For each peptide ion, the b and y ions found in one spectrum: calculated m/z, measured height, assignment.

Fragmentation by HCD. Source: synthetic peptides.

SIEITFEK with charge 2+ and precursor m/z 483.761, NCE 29
| 147.113 | 10 | <y(1)>
| 201.123 | 30 | <b(2)>
| 262.639 | 1 | <y(4)++>
| 276.155 | 11 | <y(2)>
| 330.166 | 7 | <b(3)>
| 423.224 | 17 | <y(3)>
| 524.271 | 24 | <y(4)>
| 637.356 | 22 | <y(5)>
| 766.398 | 100 | <y(6)>
| 879.482 | 1 | <y(7)>

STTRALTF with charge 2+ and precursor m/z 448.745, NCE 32
| 166.086 | 100 | <y(1)>
| 189.087 | 15 | <b(2)>
| 267.134 | 43 | <y(2)>
| 446.236 | 18 | <b(4)>
| 517.273 | 29 | <b(5)>
| 607.356 | 9 | <y(5)>
| 630.357 | 69 | <b(6)>
| 708.404 | 61 | <y(6)>
| 731.405 | 41 | <b(7)>

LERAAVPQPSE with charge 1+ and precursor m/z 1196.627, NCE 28
| 243.134 | 4 | <b(2)>
| 332.145 | 66 | <y(3)>
| 399.235 | 22 | <b(3)>
| 470.272 | 10 | <b(4)>
| 541.309 | 10 | <b(5)>
| 557.257 | 100 | <y(5)>
| 640.378 | 57 | <b(6)>
| 656.325 | 8 | <y(6)>
| 865.489 | 23 | <b(8)>
| 954.500 | 67 | <y(9)>
| 1049.574 | 17 | <b(10)>
| 1083.543 | 4 | <y(10)>

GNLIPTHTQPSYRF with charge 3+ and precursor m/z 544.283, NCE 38
| 166.086 | 14 | <y(1)>
| 172.072 | 100 | <b(2)>
| 285.156 | 51 | <b(3)>
| 322.187 | 3 | <y(2)>
| 335.171 | 2 | <y(5)++>
| 398.240 | 2 | <b(4)>
| 485.251 | 3 | <y(3)>
| 518.254 | 43 | <y(8)++>
| 568.778 | 10 | <y(9)++>
| 572.283 | 6 | <y(4)>
| 617.304 | 35 | <y(10)++>
| 669.336 | 79 | <y(5)>
| 673.846 | 7 | <y(11)++>
| 730.388 | 2 | <y(12)++>
| 733.381 | 3 | <b(13)++>
| 797.394 | 29 | <y(6)>
| 898.442 | 62 | <y(7)>
| 1035.501 | 15 | <y(8)>
| 1136.548 | 10 | <y(9)>
| 1233.601 | 6 | <y(10)>

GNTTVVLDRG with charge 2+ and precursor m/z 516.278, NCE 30
| 172.072 | 18 | <b(2)>
| 232.140 | 10 | <y(2)>
| 273.119 | 11 | <b(3)>
| 329.698 | 1 | <y(6)++>
| 347.167 | 14 | <y(3)>
| 374.167 | 2 | <b(4)>
| 460.251 | 41 | <y(4)>
| 473.235 | 2 | <b(5)>
| 478.762 | 4 | <b(9)++>
| 559.320 | 100 | <y(5)>
| 658.388 | 59 | <y(6)>
| 759.436 | 38 | <y(7)>
| 860.484 | 14 | <y(8)>

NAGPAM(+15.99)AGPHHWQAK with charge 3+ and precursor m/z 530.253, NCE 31
| 147.113 | 8 | <y(1)>
| 186.087 | 49 | <b(2)>
| 218.150 | 9 | <y(2)>
| 243.109 | 6 | <b(3)>
| 335.177 | 5 | <y(5)++>
| 346.208 | 5 | <y(3)>
| 480.744 | 6 | <y(8)++>
| 516.262 | 10 | <y(9)++>
| 532.288 | 10 | <y(4)>
| 589.780 | 21 | <y(10)++>
| 625.298 | 20 | <y(11)++>
| 629.271 | 7 | <b(7)>
| 669.347 | 10 | <y(5)>
| 673.825 | 70 | <y(12)++>
| 702.336 | 100 | <y(13)++>
| 737.854 | 11 | <y(14)++>
| 806.406 | 1 | <y(6)>
| 903.458 | 7 | <y(7)>
| 960.480 | 11 | <y(8)>
| 1031.517 | 9 | <y(9)>

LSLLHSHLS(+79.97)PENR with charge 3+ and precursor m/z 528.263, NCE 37
| 175.119 | 38 | <y(1)>
| 201.123 | 63 | <b(2)>
| 289.162 | 48 | <y(2)>
| 314.207 | 5 | <b(3)>
| 418.204 | 14 | <y(3)>
| 451.266 | 16 | <b(8)++>
| 510.219 | 12 | <y(8)++>
| 515.257 | 100 | <y(4)>
| 578.748 | 16 | <y(9)++>
| 635.290 | 8 | <y(10)++>
| 682.256 | 5 | <y(5)>
| 932.399 | 8 | <y(7)>
| 1019.431 | 12 | <y(8)>